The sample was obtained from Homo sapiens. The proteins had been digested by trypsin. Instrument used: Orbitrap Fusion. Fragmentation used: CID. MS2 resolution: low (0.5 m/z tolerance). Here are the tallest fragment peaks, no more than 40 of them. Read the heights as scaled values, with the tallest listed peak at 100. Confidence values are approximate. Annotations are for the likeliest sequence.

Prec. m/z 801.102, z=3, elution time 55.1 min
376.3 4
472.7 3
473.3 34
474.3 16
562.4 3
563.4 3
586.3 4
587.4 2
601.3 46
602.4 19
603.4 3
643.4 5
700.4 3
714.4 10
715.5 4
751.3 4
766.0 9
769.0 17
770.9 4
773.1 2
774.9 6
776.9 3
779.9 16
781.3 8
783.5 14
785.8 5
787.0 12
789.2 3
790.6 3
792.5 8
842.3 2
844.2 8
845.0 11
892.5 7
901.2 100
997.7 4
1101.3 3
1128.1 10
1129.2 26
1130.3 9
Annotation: {"y1+": 376.3, "y3+": 601.3, "y3+ isotope": 602.4, "b9-H2O++": 643.4, "b4-NH3+": 700.4, "y4+": 714.4, "y4+ isotope": 715.5, "y5+": 842.3, "b12++": 844.2, "b13++": 901.2}
Peptide: (tmt)-VMQQ(deam)QQQTTQQQLPQK(tmt) 0.20; else (tmt)-VMQ(deam)QQQQTTQQQLPQK(tmt) 0.20; else (tmt)-VMQQQ(deam)QQTTQQQLPQK(tmt) 0.15; else (tmt)-VMQQQQQ(deam)TTQQQLPQK(tmt) 0.10
Neutral mass: 2400.284 Da